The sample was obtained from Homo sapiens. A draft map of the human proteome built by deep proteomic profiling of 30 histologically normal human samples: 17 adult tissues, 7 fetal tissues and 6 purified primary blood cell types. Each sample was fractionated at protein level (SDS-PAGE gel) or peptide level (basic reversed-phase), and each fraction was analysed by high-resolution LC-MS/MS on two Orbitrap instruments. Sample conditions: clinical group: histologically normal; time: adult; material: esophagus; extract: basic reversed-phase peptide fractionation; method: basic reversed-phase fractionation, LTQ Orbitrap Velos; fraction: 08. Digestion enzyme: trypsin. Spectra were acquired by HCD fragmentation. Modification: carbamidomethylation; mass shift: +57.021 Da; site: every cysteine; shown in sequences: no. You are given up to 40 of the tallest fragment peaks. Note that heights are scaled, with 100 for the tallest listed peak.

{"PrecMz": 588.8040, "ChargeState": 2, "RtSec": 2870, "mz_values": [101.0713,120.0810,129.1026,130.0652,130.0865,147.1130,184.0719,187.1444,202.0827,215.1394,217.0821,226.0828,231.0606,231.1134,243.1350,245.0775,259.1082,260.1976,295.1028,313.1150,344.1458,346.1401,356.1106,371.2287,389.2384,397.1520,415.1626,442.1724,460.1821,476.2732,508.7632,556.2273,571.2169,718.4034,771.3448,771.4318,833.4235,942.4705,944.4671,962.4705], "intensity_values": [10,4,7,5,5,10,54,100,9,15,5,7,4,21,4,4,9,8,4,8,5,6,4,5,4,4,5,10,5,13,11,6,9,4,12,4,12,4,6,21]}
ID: TLEDQ[Deamidated]LSELK (low) or TLEDQ[Deamidated]LSEIK (low)
The I/L forms fit the peaks equally well.
Precursor neutral mass: 1175.593 Da
Fragment matches (best match): 129.1026 is y1-H2O, 130.0865 is y1-NH3, 147.1130 is y1, 187.1444 is a2, 215.1394 is b2, 217.0821 is internal SE, 243.1350 is internal LE, 245.0775 is internal ED, 260.1976 is y2, 371.2287 is y3-H2O, 389.2384 is y3, 476.2732 is y4, 718.4034 is y6, 771.3448 is b7-NH3, 833.4235 is y7, 944.4671 is y8-H2O, 962.4705 is y8